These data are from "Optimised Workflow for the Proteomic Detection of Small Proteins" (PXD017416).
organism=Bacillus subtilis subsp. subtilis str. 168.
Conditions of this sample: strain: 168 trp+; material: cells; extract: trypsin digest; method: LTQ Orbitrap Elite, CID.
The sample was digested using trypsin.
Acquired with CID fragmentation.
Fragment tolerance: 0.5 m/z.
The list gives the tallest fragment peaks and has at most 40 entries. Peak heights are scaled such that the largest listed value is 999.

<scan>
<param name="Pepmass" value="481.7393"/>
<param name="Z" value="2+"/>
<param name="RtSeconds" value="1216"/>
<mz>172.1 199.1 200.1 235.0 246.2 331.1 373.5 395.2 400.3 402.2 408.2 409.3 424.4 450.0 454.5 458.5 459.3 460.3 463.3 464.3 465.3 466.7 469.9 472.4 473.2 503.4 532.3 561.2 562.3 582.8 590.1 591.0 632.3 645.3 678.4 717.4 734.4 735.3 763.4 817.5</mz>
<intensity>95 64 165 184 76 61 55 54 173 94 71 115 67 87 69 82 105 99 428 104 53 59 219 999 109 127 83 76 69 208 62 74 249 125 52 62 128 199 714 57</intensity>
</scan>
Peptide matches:
- (+57.02)-AAMETGVAR - 70%
Neutral mass: 961.464 Da
Assignments:
246.2,y2
402.2,y4
503.4,y5
632.3,y6
763.4,y7
200.1,b2
331.1,b3
561.2,b5
717.4,b7
817.5,y8-NH3
172.1,a2
472.4,prec-H2O++